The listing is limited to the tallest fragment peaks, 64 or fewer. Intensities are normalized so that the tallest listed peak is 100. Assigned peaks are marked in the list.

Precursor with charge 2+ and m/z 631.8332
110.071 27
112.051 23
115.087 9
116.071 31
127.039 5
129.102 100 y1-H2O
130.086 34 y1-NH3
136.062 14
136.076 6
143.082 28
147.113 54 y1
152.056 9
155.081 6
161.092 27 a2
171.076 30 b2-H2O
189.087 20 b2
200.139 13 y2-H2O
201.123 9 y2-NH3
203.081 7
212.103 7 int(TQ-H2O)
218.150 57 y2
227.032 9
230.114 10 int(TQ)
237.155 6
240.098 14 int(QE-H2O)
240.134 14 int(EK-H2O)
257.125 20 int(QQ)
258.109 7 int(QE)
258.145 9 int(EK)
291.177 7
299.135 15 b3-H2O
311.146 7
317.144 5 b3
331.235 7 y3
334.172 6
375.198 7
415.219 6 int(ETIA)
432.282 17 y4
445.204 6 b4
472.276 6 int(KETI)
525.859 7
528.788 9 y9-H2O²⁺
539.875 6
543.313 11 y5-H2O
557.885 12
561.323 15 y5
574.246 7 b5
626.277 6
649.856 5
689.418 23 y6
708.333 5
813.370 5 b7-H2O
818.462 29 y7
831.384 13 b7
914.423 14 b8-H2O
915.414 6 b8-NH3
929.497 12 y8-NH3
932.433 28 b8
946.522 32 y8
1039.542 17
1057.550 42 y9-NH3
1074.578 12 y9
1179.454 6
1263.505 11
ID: STQQEKETIAK
Posterior probability: 99%
Modifications: none; Share of listed intensity explained: 73%; Cleavages seen: 9 of 10; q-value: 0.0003; Organism: Homo sapiens; Order taken from the database: S1-T2

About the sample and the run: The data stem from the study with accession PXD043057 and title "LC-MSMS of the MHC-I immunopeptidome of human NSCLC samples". The sample originates from Homo sapiens. The sample: material: lung tumor tissue; clinical group: non-small cell lung carcinoma; extract: MHC class I immunoprecipitation (W6/32), eluted peptides. Protease: none. Instrument: orbitrap.